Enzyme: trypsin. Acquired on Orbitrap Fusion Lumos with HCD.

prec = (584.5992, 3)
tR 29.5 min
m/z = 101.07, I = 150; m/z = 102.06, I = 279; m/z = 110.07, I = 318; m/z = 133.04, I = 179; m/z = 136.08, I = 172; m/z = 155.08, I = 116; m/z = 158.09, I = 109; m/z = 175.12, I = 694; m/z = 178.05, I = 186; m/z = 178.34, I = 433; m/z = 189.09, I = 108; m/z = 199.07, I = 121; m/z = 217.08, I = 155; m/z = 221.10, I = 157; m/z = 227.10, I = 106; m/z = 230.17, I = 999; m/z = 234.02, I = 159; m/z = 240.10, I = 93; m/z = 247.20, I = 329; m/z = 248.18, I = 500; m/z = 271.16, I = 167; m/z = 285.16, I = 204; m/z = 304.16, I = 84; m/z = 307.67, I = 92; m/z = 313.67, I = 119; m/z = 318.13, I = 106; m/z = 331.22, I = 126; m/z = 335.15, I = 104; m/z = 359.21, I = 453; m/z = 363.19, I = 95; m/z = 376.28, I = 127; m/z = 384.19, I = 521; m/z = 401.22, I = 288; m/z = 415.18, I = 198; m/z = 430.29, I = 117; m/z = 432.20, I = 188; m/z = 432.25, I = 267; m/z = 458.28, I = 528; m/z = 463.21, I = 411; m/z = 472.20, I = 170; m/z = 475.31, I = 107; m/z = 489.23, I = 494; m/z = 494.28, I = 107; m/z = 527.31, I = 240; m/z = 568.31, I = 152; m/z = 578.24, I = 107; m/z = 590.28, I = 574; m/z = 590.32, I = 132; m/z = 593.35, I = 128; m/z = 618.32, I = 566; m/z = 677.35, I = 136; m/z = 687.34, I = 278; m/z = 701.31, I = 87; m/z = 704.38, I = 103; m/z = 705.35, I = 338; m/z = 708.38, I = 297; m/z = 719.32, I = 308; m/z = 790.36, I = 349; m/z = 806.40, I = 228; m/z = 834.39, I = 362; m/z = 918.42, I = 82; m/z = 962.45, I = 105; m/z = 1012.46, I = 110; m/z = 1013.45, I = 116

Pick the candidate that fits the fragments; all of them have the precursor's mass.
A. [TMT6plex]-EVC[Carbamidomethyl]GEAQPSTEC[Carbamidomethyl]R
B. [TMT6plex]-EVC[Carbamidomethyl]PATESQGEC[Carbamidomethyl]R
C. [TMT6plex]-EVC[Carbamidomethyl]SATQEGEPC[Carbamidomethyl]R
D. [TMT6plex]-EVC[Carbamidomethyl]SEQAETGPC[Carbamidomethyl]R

Candidate D: [TMT6plex]-EVC[Carbamidomethyl]SEQAETGPC[Carbamidomethyl]R.

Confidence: near certain
Fragment assignments: 101.07 [immonium Q] | 102.06 [immonium E] | 133.04 [immonium C(cam)] | 155.08 [internal GP] | 158.09 [y1-NH3] | 175.12 [y1] | 189.09 [internal SE-CO] | 199.07 [internal SE-H2O] | 217.08 [internal SE] | 230.17 [tag ion] | 318.13 [y2-NH3] | 331.22 [a1] | 335.15 [y2] | 359.21 [b1] | 415.18 [y3-NH3] | 430.29 [a2] | 432.20 [y3] | 458.28 [b2] | 472.20 [y4-NH3] | 489.23 [y4] | 590.28 [y5] | 590.32 [a3] | 618.32 [b3] | 677.35 [a4] | 687.34 [b4-H2O] | 701.31 [y6-H2O] | 705.35 [b4] | 719.32 [y6] | 790.36 [y7] | 806.40 [a5] | 834.39 [b5] | 918.42 [y8] | 962.45 [b6]